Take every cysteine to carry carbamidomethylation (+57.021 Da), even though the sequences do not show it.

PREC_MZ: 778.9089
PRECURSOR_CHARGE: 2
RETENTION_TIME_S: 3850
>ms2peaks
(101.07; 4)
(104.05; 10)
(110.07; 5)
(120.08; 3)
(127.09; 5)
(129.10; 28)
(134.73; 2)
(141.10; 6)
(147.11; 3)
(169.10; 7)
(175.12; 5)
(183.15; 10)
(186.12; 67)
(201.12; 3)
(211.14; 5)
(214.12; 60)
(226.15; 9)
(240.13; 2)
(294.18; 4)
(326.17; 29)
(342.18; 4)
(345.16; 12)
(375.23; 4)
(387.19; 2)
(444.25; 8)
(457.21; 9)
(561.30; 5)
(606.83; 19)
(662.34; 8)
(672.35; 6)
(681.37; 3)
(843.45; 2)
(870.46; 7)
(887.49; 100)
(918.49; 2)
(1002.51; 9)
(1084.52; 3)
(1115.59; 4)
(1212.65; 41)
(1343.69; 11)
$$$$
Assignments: 104.05 [imm. M]; 175.12 [y1]; 183.15 [int PL-28]; 186.12 [a2]; 201.12 [int VT]; 211.14 [int PL]; 214.12 [b2]; 226.15 [int PK]; 326.17 [int PLD]; 342.18 [int MPL]; 345.16 [b3]; 375.23 [y3]; 387.19 [int TGEV]; 444.25 [y8(2+)]; 457.21 [int MPLD]; 561.30 [y5]; 606.83 [y11(2+)]; 662.34 [y6]; 672.35 [y12(2+)]; 870.46 [y8-17]; 887.49 [y8]; 1002.51 [y9]; 1212.65 [y11]; 1343.69 [y12]
First choice: NVMPLDPKTGEVTR, probability 99%
Molecular formula: C66H113N19O22S; Mass error: +0.3 ppm; Explained intensity: 84%; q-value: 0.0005; Source protein: Large ribosomal subunit protein uL24 (rplX, P0CI78); Position in protein: 67-80; Species: Bacillus subtilis; Measured neutral mass: 1555.803 Da

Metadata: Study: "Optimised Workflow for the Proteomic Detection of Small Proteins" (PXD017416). The sample was taken from Bacillus subtilis subsp. subtilis str. 168. Sample details: strain: 168 trp+; material: cells (intracellular proteins); extract: Lys-C digest; method: Q Exactive, HCD. For these spectra the fragmentation method was HCD.